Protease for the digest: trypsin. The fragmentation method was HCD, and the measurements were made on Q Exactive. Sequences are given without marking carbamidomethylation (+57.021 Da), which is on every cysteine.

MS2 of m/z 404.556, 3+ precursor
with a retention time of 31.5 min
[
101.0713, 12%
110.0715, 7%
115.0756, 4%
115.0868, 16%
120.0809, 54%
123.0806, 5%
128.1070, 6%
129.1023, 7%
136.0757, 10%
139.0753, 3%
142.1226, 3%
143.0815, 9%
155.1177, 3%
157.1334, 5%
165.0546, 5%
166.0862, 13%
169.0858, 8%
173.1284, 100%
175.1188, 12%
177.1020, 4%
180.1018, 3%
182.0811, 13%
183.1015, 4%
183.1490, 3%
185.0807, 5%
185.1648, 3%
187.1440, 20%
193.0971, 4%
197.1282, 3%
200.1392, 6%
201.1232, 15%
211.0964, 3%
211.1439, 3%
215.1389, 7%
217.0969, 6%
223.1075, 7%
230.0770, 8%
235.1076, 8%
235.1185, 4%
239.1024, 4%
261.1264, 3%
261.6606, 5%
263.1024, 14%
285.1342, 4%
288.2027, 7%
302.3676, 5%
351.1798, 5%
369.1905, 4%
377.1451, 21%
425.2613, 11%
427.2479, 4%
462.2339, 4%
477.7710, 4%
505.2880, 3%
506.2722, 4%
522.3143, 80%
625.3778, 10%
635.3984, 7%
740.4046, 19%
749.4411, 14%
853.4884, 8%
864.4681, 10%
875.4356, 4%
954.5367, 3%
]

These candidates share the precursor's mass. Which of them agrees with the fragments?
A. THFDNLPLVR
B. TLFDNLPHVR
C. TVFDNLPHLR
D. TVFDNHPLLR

C; TVFDNLPHLR. b and y ions matched in the spectrum: 1 for A, 2 for B, 10 for C and 7 for D.

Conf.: 0.99
Marked peaks: 110.0715 (immonium H) | 120.0809 (immonium F) | 173.1284 (a2) | 175.1188 (y1) | 183.1490 (LP-CO internal) | 201.1232 (b2) | 211.1439 (LP internal) | 230.0770 (DN internal) | 235.1076 (FD-CO internal) | 235.1185 (PH internal) | 261.6606 (y4++) | 263.1024 (FD internal) | 288.2027 (y2) | 377.1451 (FDN internal) | 425.2613 (y3) | 505.2880 (y4-NH3) | 506.2722 (y8++) | 522.3143 (y4) | 635.3984 (y5) | 749.4411 (y6) | 864.4681 (y7)
Likely co-fragmented peptide: AALTLDSLHLR (3+), giving 143.0815 (b2) | 625.3778 (y5) | 740.4046 (y6) | 853.4884 (y7) | 954.5367 (y8)